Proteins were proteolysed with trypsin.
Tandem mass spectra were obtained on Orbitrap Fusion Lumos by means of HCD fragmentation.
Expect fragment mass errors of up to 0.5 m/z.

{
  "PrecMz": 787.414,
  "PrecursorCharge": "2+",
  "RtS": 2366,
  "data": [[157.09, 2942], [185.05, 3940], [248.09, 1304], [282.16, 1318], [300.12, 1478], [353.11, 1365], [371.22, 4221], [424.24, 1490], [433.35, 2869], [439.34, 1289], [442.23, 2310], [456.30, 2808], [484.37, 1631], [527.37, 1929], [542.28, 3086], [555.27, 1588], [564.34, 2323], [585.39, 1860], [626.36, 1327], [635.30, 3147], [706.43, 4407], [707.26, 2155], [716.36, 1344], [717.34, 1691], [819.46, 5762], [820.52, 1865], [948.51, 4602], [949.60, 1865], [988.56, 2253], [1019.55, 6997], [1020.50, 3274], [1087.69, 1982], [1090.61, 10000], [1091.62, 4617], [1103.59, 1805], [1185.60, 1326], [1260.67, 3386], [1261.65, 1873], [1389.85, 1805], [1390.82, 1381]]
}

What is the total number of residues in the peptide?
16 residues in total.

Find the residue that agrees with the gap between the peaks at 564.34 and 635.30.
Between the peaks lies a gap of 70.96, matching alanine (A), for which the residue mass is 71.04.

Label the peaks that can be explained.
248.09 y2 +TK, 433.35 y4 +NA, 564.34 y5 +M, 635.30 y6 +A, 706.43 y7 +A, 819.46 y8 +L, 948.51 y9 +E, 1019.55 y10 +A, 1090.61 y11 +A, 1260.67 y13 +GL, 1389.85 y14 +E, 185.05 b2 +AL, 371.22 b4 +EG, 484.37 b5 +L, 555.27 b6 +A, 626.36 b7 +A, 1185.60 y12-H2O, 353.11 b4-H2O, 157.09 a2, 456.30 a5, 527.37 a6, 707.26 y7 iso1, 820.52 y8 iso1, 949.60 y9 iso1, 1020.50 y10 iso1, 1091.62 y11 iso1, 1261.65 y13 iso1, 1390.82 y14 iso1

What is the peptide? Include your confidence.
ALEGLAAELAAMNATK
Est. probability: 99%

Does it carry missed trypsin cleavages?
It has none.

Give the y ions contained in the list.
y2, y4, y5, y6, y7, y8, y9, y10, y11, y13 and y14.